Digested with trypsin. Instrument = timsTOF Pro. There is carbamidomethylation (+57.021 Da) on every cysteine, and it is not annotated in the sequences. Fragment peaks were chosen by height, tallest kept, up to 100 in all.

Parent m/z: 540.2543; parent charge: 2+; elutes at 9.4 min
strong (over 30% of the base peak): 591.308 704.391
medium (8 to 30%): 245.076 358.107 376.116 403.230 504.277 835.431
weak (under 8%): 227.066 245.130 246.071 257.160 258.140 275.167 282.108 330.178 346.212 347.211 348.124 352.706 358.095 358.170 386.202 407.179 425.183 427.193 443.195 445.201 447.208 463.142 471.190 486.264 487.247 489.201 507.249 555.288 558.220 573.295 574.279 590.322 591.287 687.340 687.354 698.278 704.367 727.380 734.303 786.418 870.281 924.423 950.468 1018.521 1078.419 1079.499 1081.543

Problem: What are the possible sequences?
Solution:
1. EDMISTGAQK - 99%

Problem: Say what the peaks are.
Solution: y2 (275.17), y3 (346.21), y4 (403.23), y5 (504.28), y6 (591.31), y7 (704.39), y8 (835.43), y9 (950.47), b2 (245.08), b3 (376.12), b4 (489.20), b7 (734.30), y2-H2O (257.16), y2-NH3 (258.14), y4-NH3 (386.20), y5-H2O (486.26), y5-NH3 (487.25), y6-H2O (573.30), y6-NH3 (574.28), b2-H2O (227.07), b3-H2O (358.11), b4-H2O (471.19), b5-H2O (558.22), a3 (348.12), parent (1079.50), int. MI (245.13), int. TGAQ (358.17)

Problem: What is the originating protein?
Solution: Carbohydrate-selective porin OprB (Amuc_2127, B2UPQ8), residues 126 to 135.

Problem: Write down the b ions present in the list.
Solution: b2, b3, b4 and b7.